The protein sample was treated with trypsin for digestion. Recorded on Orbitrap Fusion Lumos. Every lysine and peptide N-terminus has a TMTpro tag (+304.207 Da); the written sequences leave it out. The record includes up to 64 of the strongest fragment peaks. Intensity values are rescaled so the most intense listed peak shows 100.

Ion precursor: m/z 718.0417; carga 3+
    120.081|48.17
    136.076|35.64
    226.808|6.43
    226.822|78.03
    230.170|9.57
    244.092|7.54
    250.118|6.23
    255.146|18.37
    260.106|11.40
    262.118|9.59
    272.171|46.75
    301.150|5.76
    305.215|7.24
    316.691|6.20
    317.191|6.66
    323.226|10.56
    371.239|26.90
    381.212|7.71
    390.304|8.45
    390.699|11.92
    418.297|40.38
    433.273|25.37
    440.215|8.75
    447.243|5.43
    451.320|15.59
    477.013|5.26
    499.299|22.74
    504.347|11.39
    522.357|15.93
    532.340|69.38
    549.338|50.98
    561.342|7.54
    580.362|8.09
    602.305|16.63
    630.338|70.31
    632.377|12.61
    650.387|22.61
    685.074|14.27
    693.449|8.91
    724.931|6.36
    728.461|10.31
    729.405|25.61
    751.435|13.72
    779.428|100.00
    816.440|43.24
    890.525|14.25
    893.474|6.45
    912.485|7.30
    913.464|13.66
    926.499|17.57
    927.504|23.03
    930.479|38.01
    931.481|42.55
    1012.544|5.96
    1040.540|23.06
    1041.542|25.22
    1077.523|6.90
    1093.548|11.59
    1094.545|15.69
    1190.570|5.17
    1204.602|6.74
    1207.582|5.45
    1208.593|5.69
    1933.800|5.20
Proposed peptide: M[+15.9949]QEALM[+15.9949]SLMQMAK
How sure: 0.40
Could also be: M[+15.9949]QEALMSLM[+15.9949]QMAK - 0.30; M[+15.9949]QEALMSLMQM[+15.9949]AK - 0.20
The peaks do not settle the modification site.
Fragment annotation (best match): 522.36 y2+, 451.32 y1+, 504.35 y2-H2O+, 912.49 y5+, 305.22 tag ion, 893.47 b5+